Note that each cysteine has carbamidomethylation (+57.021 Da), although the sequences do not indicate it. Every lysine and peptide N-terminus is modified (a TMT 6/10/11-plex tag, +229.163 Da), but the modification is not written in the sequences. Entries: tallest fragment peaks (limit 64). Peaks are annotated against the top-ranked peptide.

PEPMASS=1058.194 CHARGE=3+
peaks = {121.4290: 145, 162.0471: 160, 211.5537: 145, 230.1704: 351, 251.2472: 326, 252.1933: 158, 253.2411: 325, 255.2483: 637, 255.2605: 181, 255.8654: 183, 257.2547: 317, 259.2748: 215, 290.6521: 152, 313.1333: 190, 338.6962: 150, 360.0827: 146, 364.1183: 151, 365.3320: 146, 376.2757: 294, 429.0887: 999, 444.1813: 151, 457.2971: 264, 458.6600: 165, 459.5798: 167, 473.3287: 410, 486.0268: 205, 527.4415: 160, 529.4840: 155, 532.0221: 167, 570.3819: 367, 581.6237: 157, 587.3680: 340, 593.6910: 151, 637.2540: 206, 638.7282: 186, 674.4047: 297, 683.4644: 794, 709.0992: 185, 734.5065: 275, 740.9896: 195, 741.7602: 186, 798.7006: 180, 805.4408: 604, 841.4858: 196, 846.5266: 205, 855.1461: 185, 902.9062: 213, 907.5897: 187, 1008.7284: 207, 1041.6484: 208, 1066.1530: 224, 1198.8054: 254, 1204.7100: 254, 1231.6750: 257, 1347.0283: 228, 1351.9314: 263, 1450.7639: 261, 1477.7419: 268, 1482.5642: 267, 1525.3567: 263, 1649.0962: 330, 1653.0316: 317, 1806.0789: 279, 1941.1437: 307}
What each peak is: 230.1704 [tag ion]; 376.2757 [y1]; 457.2971 [b2]; 473.3287 [y2]; 570.3819 [b3]; 587.3680 [y4]; 674.4047 [y5]; 683.4644 [b4]; 805.4408 [y6]; 846.5266 [b5]; 1204.7100 [b9]
Sequence: INLIYGTISDSCTDQTCPVMSGGPK - high
Calculated monoisotopic mass: 3171.5656 Da
Intensity explained: 25%
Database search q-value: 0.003
Organism: Cyprinodon variegatus
Residues whose order the peaks leave open: I1-N2, G6-S9, D10-V19

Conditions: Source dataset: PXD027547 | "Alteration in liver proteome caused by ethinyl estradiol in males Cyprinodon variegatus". The specimen is from Cyprinodon variegatus. Conditions of this sample: run type: fraction series; material: liver; sex: male; TMT mix: 5 ethinyl estradiol 100 ng/L pools and 5 solvent control (DMSO) pools; time: 7 days exposure. Proteolysis: trypsin. Instrument = LTQ Orbitrap Elite.